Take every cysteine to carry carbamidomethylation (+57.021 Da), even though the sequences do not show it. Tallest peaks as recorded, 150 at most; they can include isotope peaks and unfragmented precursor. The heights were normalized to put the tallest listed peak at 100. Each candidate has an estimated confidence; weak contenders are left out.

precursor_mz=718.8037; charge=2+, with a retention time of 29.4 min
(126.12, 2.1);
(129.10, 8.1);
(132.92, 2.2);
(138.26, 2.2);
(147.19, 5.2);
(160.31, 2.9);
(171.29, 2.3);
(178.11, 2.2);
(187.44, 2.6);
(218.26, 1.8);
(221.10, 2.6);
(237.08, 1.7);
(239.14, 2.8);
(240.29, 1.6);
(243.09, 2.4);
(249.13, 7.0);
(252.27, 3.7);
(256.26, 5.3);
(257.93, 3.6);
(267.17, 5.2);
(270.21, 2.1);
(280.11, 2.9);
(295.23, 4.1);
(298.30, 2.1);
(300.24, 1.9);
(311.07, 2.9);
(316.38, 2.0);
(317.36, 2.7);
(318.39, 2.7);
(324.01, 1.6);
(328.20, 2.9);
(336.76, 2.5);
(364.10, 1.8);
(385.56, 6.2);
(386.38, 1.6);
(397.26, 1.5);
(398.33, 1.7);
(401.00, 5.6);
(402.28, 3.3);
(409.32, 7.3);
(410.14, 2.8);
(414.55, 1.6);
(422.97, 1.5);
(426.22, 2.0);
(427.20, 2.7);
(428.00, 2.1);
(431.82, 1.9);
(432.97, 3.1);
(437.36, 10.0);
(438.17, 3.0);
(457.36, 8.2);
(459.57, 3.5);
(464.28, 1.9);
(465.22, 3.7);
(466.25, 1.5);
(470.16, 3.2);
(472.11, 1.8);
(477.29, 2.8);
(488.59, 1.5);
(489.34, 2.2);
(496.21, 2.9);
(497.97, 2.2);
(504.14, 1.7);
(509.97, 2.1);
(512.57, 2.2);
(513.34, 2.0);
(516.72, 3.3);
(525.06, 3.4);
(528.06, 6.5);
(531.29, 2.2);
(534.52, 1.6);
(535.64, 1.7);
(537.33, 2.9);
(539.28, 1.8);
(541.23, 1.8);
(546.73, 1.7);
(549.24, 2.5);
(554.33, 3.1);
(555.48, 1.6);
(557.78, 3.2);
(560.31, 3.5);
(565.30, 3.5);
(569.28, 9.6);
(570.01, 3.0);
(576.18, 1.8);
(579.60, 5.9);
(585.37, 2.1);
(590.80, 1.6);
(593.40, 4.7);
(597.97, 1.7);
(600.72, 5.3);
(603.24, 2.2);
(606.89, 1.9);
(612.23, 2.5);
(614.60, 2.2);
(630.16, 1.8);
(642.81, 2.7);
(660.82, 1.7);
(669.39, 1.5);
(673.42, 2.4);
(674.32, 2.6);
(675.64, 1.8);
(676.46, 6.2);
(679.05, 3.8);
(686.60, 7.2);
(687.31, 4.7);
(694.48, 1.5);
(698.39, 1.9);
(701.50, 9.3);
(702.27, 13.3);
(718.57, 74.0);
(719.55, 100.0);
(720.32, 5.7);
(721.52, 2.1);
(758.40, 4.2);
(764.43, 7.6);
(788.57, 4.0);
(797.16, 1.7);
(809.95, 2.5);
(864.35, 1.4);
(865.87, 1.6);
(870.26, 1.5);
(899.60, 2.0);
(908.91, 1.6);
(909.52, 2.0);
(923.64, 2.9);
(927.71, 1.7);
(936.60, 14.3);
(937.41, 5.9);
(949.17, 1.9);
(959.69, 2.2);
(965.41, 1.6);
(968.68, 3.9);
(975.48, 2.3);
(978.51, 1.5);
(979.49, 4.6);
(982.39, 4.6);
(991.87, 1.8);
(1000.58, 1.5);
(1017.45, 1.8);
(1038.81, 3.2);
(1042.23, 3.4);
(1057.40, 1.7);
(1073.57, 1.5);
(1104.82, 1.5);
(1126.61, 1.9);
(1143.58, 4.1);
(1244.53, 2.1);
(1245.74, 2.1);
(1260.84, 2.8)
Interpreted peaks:
129.10	y1-H2O+
147.19	y1+
171.29	b2+
300.24	b3+
409.32	a4+
437.36	b4+
438.17	b4+ 13C
534.52	b5+
569.28	y9++
673.42	y5+
764.43	b7+
788.57	y6+
909.52	b8-H2O+
1000.58	y8+
1143.58	b10+
First choice: GLEHPDDYESM(ox)K
ID confidence: 0.90
Lower-ranked matches: -
Formula: C60H89N15O24S; Precursor error: +0.2 ppm; Cleavages seen: 8 of 11; From protein: UvrABC system protein C (uvrC, Q9RUN0); Taxon: Deinococcus radiodurans; Measured neutral mass: 1435.593 Da

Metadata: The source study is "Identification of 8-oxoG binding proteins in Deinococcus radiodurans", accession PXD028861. Organism: Deinococcus radiodurans R1 = ATCC 13939 = DSM 20539. The sample: strain: R1 (ATCC 13939); material: whole-cell lysate; genotype: wild type; treatment: 8-oxoG-modified RNA bait; medium: TGY; time: harvested at OD600 0.8; extract: RNA affinity pull-down eluate. Peptides were generated by digestion with trypsin. Acquired with HCD fragmentation. Fragment tolerance: 0.5 m/z.